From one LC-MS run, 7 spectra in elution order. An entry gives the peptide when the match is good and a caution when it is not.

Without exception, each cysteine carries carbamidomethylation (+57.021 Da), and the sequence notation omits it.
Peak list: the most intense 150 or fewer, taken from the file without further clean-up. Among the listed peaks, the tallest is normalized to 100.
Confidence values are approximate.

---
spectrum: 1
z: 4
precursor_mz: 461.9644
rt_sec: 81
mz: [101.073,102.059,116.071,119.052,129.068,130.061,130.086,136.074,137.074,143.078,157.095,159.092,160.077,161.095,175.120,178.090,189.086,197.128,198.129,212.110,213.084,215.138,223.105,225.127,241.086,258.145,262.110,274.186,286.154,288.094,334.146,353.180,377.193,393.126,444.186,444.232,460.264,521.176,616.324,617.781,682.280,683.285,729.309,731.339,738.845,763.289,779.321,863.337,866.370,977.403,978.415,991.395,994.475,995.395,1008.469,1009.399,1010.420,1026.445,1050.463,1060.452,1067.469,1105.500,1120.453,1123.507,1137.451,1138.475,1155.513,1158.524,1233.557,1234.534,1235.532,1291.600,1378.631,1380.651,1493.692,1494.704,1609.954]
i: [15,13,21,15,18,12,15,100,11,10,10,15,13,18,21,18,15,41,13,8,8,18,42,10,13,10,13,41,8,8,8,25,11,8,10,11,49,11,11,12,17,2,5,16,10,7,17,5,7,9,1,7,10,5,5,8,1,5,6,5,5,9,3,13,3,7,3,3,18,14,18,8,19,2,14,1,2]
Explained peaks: 175.120 (y1+), 763.289 (b7+), 1234.534 (b11+), 617.781 (b11++), 779.321 (b13++), 101.073 (a1+), 1235.532 (b11+ iso1)
Rank 1: QAAS[+79.9663]MPPKPVM[+15.9949]RS[+79.9663]LR
Reliability: 25%
Also possible: QAAS[+79.9663]M[+15.9949]PPKPVMRS[+79.9663]LR (prob. 15%)
The site of the modification is ambiguous.

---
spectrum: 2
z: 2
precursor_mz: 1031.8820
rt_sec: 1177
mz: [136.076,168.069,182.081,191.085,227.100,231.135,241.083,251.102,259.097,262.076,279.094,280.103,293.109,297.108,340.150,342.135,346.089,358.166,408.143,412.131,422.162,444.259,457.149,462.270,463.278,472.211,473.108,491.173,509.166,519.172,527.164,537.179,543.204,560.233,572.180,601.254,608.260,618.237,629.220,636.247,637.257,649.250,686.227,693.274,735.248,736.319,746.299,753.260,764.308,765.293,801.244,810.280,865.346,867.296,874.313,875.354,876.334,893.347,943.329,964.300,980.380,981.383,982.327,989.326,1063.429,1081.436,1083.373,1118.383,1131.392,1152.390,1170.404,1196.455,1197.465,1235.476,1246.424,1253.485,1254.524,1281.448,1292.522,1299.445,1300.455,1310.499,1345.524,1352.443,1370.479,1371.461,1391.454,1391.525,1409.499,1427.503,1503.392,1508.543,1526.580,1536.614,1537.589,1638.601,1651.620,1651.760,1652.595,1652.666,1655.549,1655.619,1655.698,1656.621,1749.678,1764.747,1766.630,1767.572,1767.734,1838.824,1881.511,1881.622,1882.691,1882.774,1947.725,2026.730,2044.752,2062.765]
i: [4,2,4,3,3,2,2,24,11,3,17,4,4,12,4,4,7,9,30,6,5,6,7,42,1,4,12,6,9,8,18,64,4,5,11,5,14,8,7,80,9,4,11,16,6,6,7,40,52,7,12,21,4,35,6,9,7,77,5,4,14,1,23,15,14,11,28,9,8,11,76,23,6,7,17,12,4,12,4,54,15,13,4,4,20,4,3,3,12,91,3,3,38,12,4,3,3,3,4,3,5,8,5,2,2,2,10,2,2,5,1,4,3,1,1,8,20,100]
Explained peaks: 182.081 (y1+), 297.108 (y2+), 412.131 (y3+), 527.164 (y4+), 753.260 (y6+), 810.280 (y7+), 867.296 (y8+), 982.327 (y9+), 1083.373 (y10+), 1170.404 (y11+), 1299.445 (y12+), 1370.479 (y13+), 1427.503 (y14+), 1526.580 (y15+), 1655.619 (y16+), 1947.725 (y18+), 279.094 (b2+), 408.143 (b3+), 537.179 (b4+), 636.247 (b5+), 693.274 (b6+), 764.308 (b7+), 893.347 (b8+), 980.380 (b9+), 1081.436 (b10+), 1196.455 (b11+), 1253.485 (b12+), 1310.499 (b13+), 1536.614 (b15+), 1651.620 (b16+), 1766.630 (b17+), 735.248 (y6-H2O+), 964.300 (y9-H2O+), 1152.390 (y11-H2O+), 1281.448 (y12-H2O+), 1409.499 (y14-H2O+), 1508.543 (y15-H2O+), 519.172 (b4-H2O+), 618.237 (b5-H2O+), 746.299 (b7-H2O+), 875.354 (b8-H2O+), 1063.429 (b10-H2O+), 1235.476 (b12-H2O+), 251.102 (a2+), 736.319 (a7+), 227.100 (int PE), 346.089 (int DDD), 572.180 (int PEDDD), 136.076 (imm(Y)), 637.257 (b5+ iso1), 981.383 (b9+ iso1), 1197.465 (b11+ iso1), 1300.455 (y12+ iso1), 1656.621 (y16+ iso1)
Rank 1: DYEEVGAESTDGGPEDDDY
Reliability: 99%
Calculated monoisotopic mass: 2061.7447 Da; Bonds covered: 17 of 18

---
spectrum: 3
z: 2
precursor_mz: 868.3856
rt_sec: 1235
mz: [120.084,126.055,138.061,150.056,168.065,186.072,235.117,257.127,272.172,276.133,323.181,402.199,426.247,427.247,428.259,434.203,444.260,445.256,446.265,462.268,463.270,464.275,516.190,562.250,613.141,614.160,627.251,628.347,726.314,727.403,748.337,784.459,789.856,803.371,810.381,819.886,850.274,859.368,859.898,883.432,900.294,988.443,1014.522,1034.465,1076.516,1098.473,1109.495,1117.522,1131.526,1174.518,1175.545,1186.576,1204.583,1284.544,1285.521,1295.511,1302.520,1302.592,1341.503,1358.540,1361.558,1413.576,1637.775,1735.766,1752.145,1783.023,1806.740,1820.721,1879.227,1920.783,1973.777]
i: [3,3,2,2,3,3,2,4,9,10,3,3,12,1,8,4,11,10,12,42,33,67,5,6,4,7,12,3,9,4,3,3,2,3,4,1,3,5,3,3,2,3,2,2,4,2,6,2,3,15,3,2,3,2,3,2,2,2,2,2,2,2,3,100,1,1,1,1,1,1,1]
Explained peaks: 272.172 (y2+), 627.251 (y5+), 726.314 (y6+), 988.443 (y8+), 1174.518 (y10+), 1302.592 (y11+), 434.203 (b4+), 748.337 (b7+), 628.347 (y6-H3PO4+), 727.403 (y7-H3PO4+), 1076.516 (y10-H3PO4+), 1204.583 (y11-H3PO4+), 1284.544 (y11-H2O+), 1285.521 (y11-NH3+), 859.368 (parent-H2O++), 1735.766 (parent+), 120.084 (imm(F))
Rank 1: SAFQQGEYVVTSS[+79.9663]PR
Reliability: 80%
Also possible: SAFQQGEYVVTS[+79.9663]SPR (prob. 10%); SAFQQGEYVVT[+79.9663]SSPR (prob. 5%)
The site of the modification is ambiguous.

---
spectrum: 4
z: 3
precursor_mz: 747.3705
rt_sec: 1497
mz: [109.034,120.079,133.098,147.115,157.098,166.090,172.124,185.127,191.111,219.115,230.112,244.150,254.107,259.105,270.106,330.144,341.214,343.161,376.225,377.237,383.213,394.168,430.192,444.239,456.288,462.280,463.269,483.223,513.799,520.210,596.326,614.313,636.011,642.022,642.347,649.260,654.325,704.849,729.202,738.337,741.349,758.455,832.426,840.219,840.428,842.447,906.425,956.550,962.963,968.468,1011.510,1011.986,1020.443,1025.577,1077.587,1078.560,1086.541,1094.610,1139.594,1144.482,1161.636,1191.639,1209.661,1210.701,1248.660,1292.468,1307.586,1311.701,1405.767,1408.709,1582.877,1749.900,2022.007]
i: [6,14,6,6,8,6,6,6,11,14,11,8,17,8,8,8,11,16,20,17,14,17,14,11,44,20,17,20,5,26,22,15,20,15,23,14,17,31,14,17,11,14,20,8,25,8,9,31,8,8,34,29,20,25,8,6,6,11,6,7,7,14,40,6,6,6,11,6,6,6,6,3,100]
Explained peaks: 456.288 (y4+), 758.455 (y7+), 956.550 (y9+), 654.325 (y12++), 1408.709 (y13+), 704.849 (y13++), 840.428 (y16++), 962.963 (y19++), 2022.007 (y20+), 1011.510 (y20++), 219.115 (b2+), 832.426 (b9+), 1025.577 (y10-H3PO4+), 1209.661 (y12-H3PO4+), 343.161 (int PSSA), 120.079 (imm(F))
Rank 1: AFPSSASAITPSS[+79.9663]PTSSKPALR
Reliability: 85%
Calculated monoisotopic mass: 2239.0886 Da; Bonds covered: 8 of 21

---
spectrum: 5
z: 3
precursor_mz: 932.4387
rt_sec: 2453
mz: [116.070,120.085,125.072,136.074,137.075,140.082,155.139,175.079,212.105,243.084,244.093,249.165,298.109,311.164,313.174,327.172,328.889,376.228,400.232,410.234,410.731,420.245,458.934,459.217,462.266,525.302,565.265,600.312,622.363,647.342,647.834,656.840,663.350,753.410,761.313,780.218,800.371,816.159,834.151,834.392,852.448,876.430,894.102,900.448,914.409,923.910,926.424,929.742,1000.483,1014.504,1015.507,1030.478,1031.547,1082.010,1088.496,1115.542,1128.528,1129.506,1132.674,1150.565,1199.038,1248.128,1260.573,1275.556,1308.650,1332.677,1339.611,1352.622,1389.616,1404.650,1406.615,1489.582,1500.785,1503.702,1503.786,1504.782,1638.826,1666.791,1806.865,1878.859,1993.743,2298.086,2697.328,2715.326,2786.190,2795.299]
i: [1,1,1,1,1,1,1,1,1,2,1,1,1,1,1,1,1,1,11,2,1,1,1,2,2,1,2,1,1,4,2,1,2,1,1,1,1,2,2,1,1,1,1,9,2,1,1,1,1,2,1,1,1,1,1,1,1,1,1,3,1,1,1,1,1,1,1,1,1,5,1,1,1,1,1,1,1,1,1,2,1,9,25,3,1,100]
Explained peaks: 400.232 (y4+), 459.217 (y8++), 1129.506 (y10+), 565.265 (y10++), 1115.542 (b9+), 1404.650 (b12+), 1503.702 (b13+), 1666.791 (b14+), 1878.859 (b16+), 1275.556 (b22++), 663.350 (y7-H3PO4+), 410.234 (y8-H3PO4++), 1031.547 (y10-H3PO4+), 647.342 (y12-H3PO4++), 2298.086 (b20-H3PO4+), 926.424 (parent-H2O+++), 2795.299 (parent+), 136.074 (imm(Y))
Rank 1: LYQAEWRPASSDVYPDRPPS[+79.9663]PGAR
Reliability: 60%

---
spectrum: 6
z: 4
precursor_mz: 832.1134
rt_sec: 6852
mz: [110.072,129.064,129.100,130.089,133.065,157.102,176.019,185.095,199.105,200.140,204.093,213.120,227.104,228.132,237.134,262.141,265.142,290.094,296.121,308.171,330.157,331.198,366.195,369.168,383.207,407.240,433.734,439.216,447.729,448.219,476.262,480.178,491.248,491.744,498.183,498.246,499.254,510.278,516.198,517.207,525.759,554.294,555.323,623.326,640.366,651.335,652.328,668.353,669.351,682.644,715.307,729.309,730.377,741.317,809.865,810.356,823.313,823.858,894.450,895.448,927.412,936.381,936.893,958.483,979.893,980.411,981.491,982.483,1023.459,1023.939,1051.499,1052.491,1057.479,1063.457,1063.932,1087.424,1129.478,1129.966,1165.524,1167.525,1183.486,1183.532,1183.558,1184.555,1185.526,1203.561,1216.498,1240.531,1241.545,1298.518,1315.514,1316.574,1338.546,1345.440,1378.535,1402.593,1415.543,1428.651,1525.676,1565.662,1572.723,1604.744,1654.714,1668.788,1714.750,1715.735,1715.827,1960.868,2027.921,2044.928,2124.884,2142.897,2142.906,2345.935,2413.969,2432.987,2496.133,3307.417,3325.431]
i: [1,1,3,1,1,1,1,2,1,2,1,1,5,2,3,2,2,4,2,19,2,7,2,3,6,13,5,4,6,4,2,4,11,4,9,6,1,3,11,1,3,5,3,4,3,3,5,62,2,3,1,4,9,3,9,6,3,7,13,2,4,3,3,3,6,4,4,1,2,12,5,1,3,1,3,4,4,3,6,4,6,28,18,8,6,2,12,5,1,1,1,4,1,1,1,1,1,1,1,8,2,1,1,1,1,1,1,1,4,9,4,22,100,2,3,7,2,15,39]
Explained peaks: 331.198 (y3+), 741.317 (y6+), 927.412 (y8+), 936.381 (y16++), 979.893 (y17++), 2142.897 (y19+), 1129.478 (y20++), 1216.498 (y22++), 308.171 (b3+), 407.240 (b4+), 668.353 (b6+), 383.207 (b7++), 894.450 (b8+), 447.729 (b8++), 981.491 (b9+), 491.248 (b9++), 1183.532 (b11+), 130.089 (y1-NH3+), 480.178 (y4-H2O+), 730.377 (y7-H3PO4+), 810.356 (y7-H2O+), 958.483 (y9-H3PO4+), 1572.723 (y14-H3PO4+), 2044.928 (y19-H3PO4+), 2124.884 (y19-H2O+), 1063.457 (y19-NH3++), 2413.969 (y22-H2O+), 1167.525 (y22-H3PO4++), 651.335 (b6-NH3+), 439.216 (b8-NH3++), 1051.499 (b10-NH3+), 525.759 (b10-H2O++), 1165.524 (b11-H2O+), 1240.531 (b23-H2O++), 3325.431 (parent+), 227.104 (int PE), 237.134 (int VH), 498.246 (int HVFN), 516.198 (int PESSD), 110.072 (imm(H)), 499.254 (int HVFN iso1), 669.351 (b6+ iso1), 895.448 (b8+ iso1)
Rank 1: AVHVFNPESSDPSSSNQQNEDEVSSRS[+79.9663]PSK
Reliability: 75%
Also possible: AVHVFNPESSDPSSSNQQNEDEVSS[+79.9663]RSPSK (prob. 10%); AVHVFNPESSDPSSSNQQNEDEVS[+79.9663]SRSPSK (prob. 10%)
The site of the modification is ambiguous.

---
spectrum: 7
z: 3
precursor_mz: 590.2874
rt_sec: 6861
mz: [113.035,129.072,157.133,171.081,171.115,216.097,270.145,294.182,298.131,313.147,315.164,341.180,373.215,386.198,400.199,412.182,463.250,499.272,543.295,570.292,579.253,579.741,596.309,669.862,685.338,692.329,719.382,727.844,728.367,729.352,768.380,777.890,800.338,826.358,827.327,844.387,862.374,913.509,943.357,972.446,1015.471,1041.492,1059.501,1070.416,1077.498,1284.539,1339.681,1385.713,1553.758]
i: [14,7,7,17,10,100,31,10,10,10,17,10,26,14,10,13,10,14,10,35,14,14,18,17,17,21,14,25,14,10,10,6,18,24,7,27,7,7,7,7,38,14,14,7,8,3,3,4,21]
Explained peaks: 373.215 (y3+), 827.327 (y7+), 579.253 (y10++), 692.329 (y12++), 727.844 (y13++), 1553.758 (y14+), 216.097 (b2+), 315.164 (b3+), 386.198 (b4+), 543.295 (y5-H3PO4+), 729.352 (y7-H3PO4+), 844.387 (y8-H3PO4+), 1059.501 (y10-H3PO4+), 768.380 (y14-H2O++), 463.250 (b9-NH3++)
Rank 1: TNVALLSKDDATS[+79.9663]PTR
Reliability: 80%
Also possible: TNVALLSKDDAT[+79.9663]SPTR (prob. 15%)
The site of the modification is ambiguous.

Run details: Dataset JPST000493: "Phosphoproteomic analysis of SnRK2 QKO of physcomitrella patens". Conditions of this sample: organism: Physcomitrella patens. Proteolysis was carried out with trypsin. Measured on TripleTOF 5600.